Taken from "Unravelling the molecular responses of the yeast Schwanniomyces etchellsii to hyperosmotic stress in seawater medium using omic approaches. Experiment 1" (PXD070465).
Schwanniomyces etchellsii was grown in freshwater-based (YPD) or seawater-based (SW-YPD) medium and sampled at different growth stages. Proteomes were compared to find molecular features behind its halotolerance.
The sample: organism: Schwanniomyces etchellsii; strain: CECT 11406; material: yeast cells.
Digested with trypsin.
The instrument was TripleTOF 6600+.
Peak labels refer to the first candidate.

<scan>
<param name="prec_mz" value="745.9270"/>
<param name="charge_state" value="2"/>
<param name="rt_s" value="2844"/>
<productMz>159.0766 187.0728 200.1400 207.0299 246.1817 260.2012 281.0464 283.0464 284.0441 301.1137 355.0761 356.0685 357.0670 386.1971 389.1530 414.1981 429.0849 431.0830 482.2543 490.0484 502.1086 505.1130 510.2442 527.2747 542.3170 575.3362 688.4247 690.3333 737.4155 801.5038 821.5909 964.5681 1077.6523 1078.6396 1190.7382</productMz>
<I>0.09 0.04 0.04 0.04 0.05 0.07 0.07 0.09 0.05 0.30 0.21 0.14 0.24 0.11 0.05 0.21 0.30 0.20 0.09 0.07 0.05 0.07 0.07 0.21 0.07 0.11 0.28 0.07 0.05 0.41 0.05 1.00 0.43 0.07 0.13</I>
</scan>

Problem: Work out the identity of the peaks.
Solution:
- 964.5681: y8+
- 1077.6523: y9+
- 801.5038: y7+
- 301.1137: b3+
- 688.4247: y6+
- 527.2747: b5+
- 414.1981: b4+
- 1190.7382: y10+
- 575.3362: y5+
- 159.0766: a2+
- 690.3333: b6+
- 260.2012: y2+
- 737.4155: precursor-NH3++
- 187.0728: b2+

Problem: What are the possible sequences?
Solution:
- DANLLYILSEVIK - 0.99

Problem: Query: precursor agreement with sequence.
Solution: Calculation gives m/z 745.9269, hence an error of +0.2 ppm.